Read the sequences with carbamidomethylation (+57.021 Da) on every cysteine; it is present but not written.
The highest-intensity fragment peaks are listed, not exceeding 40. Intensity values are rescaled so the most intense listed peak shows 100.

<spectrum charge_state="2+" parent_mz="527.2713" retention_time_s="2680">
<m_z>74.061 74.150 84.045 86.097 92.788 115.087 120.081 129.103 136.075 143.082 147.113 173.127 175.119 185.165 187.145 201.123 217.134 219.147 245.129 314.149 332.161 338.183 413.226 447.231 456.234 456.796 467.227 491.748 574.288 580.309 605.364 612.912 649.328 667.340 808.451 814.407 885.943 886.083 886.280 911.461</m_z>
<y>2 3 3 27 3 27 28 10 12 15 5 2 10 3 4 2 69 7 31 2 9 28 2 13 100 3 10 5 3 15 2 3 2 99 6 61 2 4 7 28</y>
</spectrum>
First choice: AAPFSLEYR (0.99)
Modified residues: none
Elemental formula: C49H72N12O14
Theoretical neutral mass: 1052.5291 Da
Error: -1.0 ppm
Explained intensity: 90%
Cleavages seen: 8 of 8
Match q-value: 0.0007
Taxon: Homo sapiens
Observed mass: 1052.528 Da
Explained peaks:
| m/z | ion |
|---|---|
| 84.045 | imm. E-H2O |
| 86.097 | imm. L/I |
| 115.087 | a2 |
| 120.081 | imm. F |
| 136.075 | imm. Y |
| 143.082 | b2 |
| 173.127 | int. SL-CO |
| 175.119 | y1 |
| 201.123 | int. SL |
| 217.134 | int. PF-CO |
| 245.129 | int. PF |
| 314.149 | int. PFS-H2O |
| 332.161 | int. PFS |
| 338.183 | y2 |
| 447.231 | y7-H2O++ |
| 456.234 | y7++ |
| 467.227 | y3 |
| 491.748 | y8++ |
| 574.288 | int. PFSLE |
| 580.309 | y4 |
| 649.328 | y5-H2O |
| 667.340 | y5 |
| 814.407 | y6 |
| 911.461 | y7 |

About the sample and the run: This sample is of Homo sapiens origin. Cleaved with trypsin. These are HCD spectra.